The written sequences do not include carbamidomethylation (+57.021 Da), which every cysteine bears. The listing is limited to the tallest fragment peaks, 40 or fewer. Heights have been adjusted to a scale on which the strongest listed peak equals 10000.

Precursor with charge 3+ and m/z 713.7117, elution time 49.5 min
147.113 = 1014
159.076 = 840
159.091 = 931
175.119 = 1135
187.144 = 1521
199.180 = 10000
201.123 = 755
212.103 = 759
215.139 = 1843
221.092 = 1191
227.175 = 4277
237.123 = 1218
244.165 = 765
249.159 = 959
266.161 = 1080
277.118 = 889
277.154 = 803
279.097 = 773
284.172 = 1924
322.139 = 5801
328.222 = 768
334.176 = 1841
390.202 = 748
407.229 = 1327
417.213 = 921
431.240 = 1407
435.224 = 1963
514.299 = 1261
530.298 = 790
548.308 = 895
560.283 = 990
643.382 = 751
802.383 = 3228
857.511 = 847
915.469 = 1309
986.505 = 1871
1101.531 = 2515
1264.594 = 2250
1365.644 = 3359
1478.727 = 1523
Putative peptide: LLTGYLLTYDAINQEFHK
Posterior probability: 0.99
Chemical formula: C100H151N23O29 | Calculated monoisotopic mass: 2138.1048 Da | Intensity explained: 86% | Bonds covered: 14 of 17 | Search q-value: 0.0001 | Neutral mass: 2138.113 Da | Residues the ladder does not order: G4-Y5, N13-Q14
Explained peaks: y_1 (147.113); y_2 (284.172); y_3 (431.240); y_4 (560.283); y_6 (802.383); y_7 (915.469); y_8 (986.505); y_9 (1101.531); y_10 (1264.594); y_11 (1365.644); y_12 (1478.727); b_2 (227.175); b_3 (328.222); b_5 (548.308); y_2-H2O (266.161); b_5-H2O (530.298); b_6-H2O (643.382); b_8-H2O (857.511); a_2 (199.180); internal TG (159.076); internal LT-CO (187.144); internal LT (215.139); internal GY (221.092); internal YL-CO (249.159); internal EF (277.118); internal YL (277.154); internal YD (279.097); internal TGY (322.139); internal GYL (334.176); internal LTGY (435.224)

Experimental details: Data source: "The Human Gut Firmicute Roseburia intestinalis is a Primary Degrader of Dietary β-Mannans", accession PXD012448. The sample was prepared from Roseburia intestinalis L1-82. The study asks how the gut Firmicute Roseburia intestinalis degrades dietary β-mannans. Cultures grown on YCFA with glucose or acetylated galactoglucomannan (AcGGM) as sole carbon source were compared by label-free proteomics of gel-fractionated proteins. Experimental condition: strain: L1-82; genome: PRJNA30005; medium: YCFA with 0.5% glucose; time: mid-exponential phase. Enzymatic digestion was performed using trypsin. Acquired on Q Exactive with HCD.